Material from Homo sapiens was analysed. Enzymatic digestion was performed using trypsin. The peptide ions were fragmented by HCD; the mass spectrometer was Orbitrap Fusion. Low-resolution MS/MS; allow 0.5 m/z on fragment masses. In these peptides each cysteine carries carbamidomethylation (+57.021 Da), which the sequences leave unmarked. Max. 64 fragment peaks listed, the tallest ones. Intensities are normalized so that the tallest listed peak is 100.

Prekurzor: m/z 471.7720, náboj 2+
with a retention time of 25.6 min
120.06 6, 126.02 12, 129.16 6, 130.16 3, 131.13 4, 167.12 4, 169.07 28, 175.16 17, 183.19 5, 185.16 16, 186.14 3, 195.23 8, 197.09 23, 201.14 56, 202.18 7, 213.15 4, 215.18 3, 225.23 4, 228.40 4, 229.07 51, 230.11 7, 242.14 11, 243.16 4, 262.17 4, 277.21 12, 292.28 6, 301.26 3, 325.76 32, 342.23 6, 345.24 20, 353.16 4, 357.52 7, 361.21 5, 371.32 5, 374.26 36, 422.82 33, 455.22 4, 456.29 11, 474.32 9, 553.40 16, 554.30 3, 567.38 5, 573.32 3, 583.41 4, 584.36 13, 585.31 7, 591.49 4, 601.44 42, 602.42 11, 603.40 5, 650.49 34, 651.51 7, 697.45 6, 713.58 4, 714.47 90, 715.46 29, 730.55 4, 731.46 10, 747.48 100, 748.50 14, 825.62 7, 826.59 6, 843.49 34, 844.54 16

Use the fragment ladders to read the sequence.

Given a precursor m/z of 471.7720 and a charge of 2+, the neutral mass equals 941.529 Da.

y ions, from the C-terminus, starting at water plus a proton (19.018):
y1 175.16: +156.14 = R
y2 262.17: +87.01 = S
y? 601.44: +339.27 = a gap of unknown composition
y? 714.47: +113.03 = L/I
Interval from the last y ion to the full peptide (MH+): 228.07 = a gap that may be D + L/I, or E + V, or M + P, or N + N (this step gives no order)

b ladder from the N-terminus, baseline proton = 1.007:
b2 229.07: +228.06 = a gap that may be D + L/I, or E + V, or M + P, or N + N (this step gives no order)
b3 342.23: +113.16 = L/I
b4 456.29: +114.06 = N
b5 553.40: +97.11 = P
Subtract the last b ion from the whole peptide (MH+, less water): 371.13 = a gap of unknown composition

The complement of y 262.17 lies 127.97 from b 553.40: K/Q

Sequence with mass gaps: [228.06 Da]LNP(K/Q)SR. L = Leu or Ile.

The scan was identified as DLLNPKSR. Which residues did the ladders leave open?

The gap of 228.06 is DL, calculated 228.111.
The whole peptide comes to 941.529 Da, against 941.529 measured.

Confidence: 90%
Close rivals: VELQQGLR (5%)
Peak identities (first sequence): 175.16 -> y_1 | 201.14 -> a_2 | 229.07 -> b_2 | 262.17 -> y_2 | 301.26 -> y_5^2 | 342.23 -> b_3 | 456.29 -> b_4 | 553.40 -> b_5 | 554.30 -> b_5 M+1 | 583.41 -> y_5-H2O | 584.36 -> y_5-NH3 | 601.44 -> y_5 | 602.42 -> y_5 M+1 | 697.45 -> y_6-NH3 | 714.47 -> y_6 | 715.46 -> y_6 M+1